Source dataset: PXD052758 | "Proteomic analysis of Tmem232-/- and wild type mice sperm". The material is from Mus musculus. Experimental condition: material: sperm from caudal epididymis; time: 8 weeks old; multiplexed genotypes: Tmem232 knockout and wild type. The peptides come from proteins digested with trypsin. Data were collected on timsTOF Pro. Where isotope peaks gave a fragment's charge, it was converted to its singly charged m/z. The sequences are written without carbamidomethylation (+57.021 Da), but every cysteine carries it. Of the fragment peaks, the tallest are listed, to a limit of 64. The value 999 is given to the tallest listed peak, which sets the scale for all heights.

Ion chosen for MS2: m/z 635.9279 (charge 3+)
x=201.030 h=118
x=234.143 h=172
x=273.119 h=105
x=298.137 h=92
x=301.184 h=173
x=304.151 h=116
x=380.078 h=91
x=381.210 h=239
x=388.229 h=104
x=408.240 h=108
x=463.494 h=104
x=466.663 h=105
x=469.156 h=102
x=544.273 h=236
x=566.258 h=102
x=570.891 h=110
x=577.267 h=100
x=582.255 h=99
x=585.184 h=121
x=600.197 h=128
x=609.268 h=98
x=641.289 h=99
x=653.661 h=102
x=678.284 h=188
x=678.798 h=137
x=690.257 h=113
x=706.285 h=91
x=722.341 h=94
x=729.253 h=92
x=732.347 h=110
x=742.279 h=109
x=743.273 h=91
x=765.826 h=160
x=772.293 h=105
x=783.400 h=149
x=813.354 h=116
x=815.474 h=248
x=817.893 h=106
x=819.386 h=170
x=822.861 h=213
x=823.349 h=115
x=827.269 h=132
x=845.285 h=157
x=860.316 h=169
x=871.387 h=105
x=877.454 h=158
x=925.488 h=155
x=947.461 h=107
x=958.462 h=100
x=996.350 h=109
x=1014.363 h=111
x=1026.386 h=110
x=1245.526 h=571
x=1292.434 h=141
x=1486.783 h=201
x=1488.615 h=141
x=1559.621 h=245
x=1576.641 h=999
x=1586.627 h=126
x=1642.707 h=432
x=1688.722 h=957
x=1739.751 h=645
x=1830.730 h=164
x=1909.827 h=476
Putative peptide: GCLSDEHCQSSTYFSK
Confidence: 99%
Monoisotopic mass: 1904.7669 Da
Precursor error: -2.6 ppm
Backbone bonds with an ion: 8 of 15
Organism: Mus musculus
Measured neutral mass: 1904.762 Da
Interpreted peaks:
y14	1688.72
y3	381.21
y4	544.27
y11-H2O^2	678.28
y2	234.14
y7	819.39
y15-H2O	1830.73
y12	1488.62
y6	732.35
y8	947.46